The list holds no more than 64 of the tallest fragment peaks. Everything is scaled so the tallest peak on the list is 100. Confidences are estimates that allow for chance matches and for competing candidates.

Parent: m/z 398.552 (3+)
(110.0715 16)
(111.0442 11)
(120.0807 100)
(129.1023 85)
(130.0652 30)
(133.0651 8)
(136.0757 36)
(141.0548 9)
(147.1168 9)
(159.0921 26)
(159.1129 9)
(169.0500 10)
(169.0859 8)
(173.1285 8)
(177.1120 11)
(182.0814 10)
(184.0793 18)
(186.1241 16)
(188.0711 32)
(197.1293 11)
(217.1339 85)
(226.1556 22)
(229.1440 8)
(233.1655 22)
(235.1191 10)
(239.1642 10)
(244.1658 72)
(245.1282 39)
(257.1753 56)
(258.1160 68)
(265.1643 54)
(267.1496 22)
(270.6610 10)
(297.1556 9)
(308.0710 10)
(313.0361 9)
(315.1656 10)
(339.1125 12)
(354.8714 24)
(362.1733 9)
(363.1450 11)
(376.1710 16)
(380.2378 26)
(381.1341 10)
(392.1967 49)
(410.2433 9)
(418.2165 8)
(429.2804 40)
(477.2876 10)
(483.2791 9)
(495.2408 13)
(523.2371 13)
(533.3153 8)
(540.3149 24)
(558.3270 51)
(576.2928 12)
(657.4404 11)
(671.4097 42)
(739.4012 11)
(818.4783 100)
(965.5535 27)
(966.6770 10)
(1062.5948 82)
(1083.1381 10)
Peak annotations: 120.0807 -> F immonium; 129.1023 -> y1-H2O; 226.1556 -> y2-H2O; 244.1658 -> y2; 270.6610 -> y5-H2O++; 297.1556 -> internal-EGK-H2O; 315.1656 -> internal-EGK; 354.8714 -> y9+++; 376.1710 -> b3; 392.1967 -> internal-PFF; 429.2804 -> y4; 483.2791 -> y8++; 495.2408 -> a4; 523.2371 -> b4; 540.3149 -> y5-H2O; 558.3270 -> y5; 671.4097 -> y6; 818.4783 -> y7; 965.5535 -> y8; 1062.5948 -> y9
Candidates, best first:
  MPFFLEGKPK (prob. 0.99)
Chemical formula: C58H88N12O13S
Theoretical neutral mass: 1192.6315 Da
Bond coverage: 7 of 9
Source protein: Tudor domain-containing protein 7 (TDRD7, Q8NHU6)
Order taken from the database: G7-K8, P9-K10

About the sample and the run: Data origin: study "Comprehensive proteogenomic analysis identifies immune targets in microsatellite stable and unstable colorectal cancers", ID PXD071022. The analysed material came from Homo sapiens. The peptides went into the measurement without being digested by a protease. The mass spectrometer was Orbitrap Ascend.